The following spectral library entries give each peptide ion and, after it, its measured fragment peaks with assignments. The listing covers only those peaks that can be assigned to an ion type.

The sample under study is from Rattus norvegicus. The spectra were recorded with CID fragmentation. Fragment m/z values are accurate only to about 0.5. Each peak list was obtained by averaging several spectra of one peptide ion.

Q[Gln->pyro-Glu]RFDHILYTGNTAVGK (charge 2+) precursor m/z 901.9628
303.40 5 <y3>, 458.40 5 <y5-NH3>, 530.30 100 <b4>, 531.30 27 <b4 isotope>, 646.50 11 <y7>, 647.50 4 <y7 isotope>, 667.40 14 <b5>, 668.50 5 <b5 isotope>,
715.50 12 <b12 2+>, 747.50 25 <y8>, 748.50 9 <y8 isotope>, 780.40 34 <b6>, 781.40 15 <b6 isotope>, 800.70 26 <b14 2+>, 829.10 16 <b15 2+>, 865.60 9 <a7>,
875.30 11 <b7-H2O>, 1023.50 22 <y10>, 1024.50 12 <y10 isotope>, 1056.50 37 <b8>, 1057.60 20 <b8 isotope>, 1136.60 7 <y11>, 1137.60 4 <y11 isotope>, 1139.50 12 <b9-H2O>,
1157.60 6 <b9>, 1255.70 7 <y12-H2O>, 1256.60 7 <y12-NH3>, 1273.70 66 <y12>, 1274.70 41 <y12 isotope>, 1328.60 4 <b11>, 1500.70 10 <b13>, 1501.70 9 <b13 isotope>,
1599.80 13 <b14>, 1600.90 11 <b14 isotope>
Confidence in the match: 0.99

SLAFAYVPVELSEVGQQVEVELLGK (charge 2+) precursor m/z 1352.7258
472.20 7 <b5-H2O>, 635.20 14 <b6-H2O>, 636.30 4 <b6-H2O isotope>, 653.30 3 <b6>, 724.30 2 <a7>, 734.30 13 <b7-H2O>, 735.30 4 <b7-H2O isotope>, 752.30 11 <b7>,
753.30 4 <b7 isotope>, 948.40 2 <b9>, 977.00 3 <y18 2+>, 996.50 3 <y9-H2O>, 1014.50 5 <y9>, 1015.60 4 <y9 isotope>, 1077.50 3 <b10>, 1078.50 2 <b10 isotope>,
1142.60 7 <y10>, 1190.50 6 <b11>, 1191.60 3 <b11 isotope>, 1199.50 52 <y11>, 1200.60 23 <y11 isotope>, 1259.50 2 <b12-H2O>, 1298.60 23 <y12>, 1299.60 13 <y12 isotope>,
1388.50 4 <b13-H2O>, 1389.50 3 <b13-H2O isotope>, 1427.60 7 <y13>, 1428.70 4 <y13 isotope>, 1505.50 15 <b14>, 1506.60 9 <b14 isotope>, 1514.70 16 <y14>, 1515.60 9 <y14 isotope>,
1562.60 3 <b15>, 1563.70 2 <b15 isotope>, 1627.80 8 <y15>, 1628.70 6 <y15 isotope>, 1690.70 3 <b16>, 1691.70 2 <b16 isotope>, 1756.80 8 <y16>, 1757.90 5 <y16 isotope>,
1818.70 3 <b17>, 1819.80 3 <b17 isotope>, 1952.90 100 <y18>, 1953.90 83 <y18 isotope>
Confidence in the match: 0.99